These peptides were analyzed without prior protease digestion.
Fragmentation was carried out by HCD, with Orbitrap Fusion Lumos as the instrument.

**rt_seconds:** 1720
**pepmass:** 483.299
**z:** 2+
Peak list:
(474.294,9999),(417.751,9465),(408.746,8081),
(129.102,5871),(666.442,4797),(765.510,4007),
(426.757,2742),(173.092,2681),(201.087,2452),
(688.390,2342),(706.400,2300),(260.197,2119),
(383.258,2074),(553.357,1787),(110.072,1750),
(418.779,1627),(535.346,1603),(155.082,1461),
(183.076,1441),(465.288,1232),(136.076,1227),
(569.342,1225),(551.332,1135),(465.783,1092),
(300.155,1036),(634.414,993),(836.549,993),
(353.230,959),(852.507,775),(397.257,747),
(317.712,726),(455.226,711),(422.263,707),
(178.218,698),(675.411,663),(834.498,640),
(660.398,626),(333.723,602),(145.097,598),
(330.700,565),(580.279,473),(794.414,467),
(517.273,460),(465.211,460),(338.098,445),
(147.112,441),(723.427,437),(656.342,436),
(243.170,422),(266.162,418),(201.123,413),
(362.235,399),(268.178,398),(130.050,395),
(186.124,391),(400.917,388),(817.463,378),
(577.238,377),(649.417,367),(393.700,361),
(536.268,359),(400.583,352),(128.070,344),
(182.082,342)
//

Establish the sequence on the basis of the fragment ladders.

The precursor appears at m/z 483.299 with charge 2+; its neutral mass is 964.583 Da.

y ladder, starting at 19.018 for water plus a proton, read from the C-terminus:
y2 260.197: +241.179 = tentatively K + L/I, order unknown
y3 397.257: +137.060 = H
y4 553.357: +156.100 = R
y5 666.442: +113.085 = L/I
y6 765.510: +99.068 = V
y7 836.549: +71.039 = A
The whole peptide (MH+) lies 129.04 above the last y ion, matching E

b ladder, read from the N-terminal end, beginning with a proton (1.007):
b2 201.087: +200.080 = tentatively A + E, or C + P, order unknown
b3 300.155: +99.068 = V
b5 569.342: +269.187 = tentatively L/I + R, order unknown
b6 706.400: +137.058 = H
b7 834.498: +128.098 = K
End of the b ladder to MH+ - H2O: 113.08 = L/I

The match is the peptide EAVLRHKL. Its calculated mass is 964.582 Da. Note that the steps do not separate L from I.

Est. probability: 99%
Matched peaks:
- 474.294: precursor-18(2+)
- 417.751: b7(2+)
- 408.746: b7-18(2+)
- 666.442: y5
- 765.510: y6
- 173.092: a2
- 201.087: b2
- 688.390: b6-18
- 706.400: b6
- 260.197: y2
- 383.258: y6(2+)
- 553.357: y4
- 110.072: imm H
- 418.779: y7(2+)
- 535.346: y4-18
- 183.076: b2-18
- 569.342: b5
- 551.332: b5-18
- 300.155: b3
- 836.549: y7
- 397.257: y3
- 422.263: int. RHK
- 834.498: b7
- 333.723: y5(2+)
- 243.170: y2-17
- 266.162: int. HK
- 817.463: b7-17
- 649.417: y5-17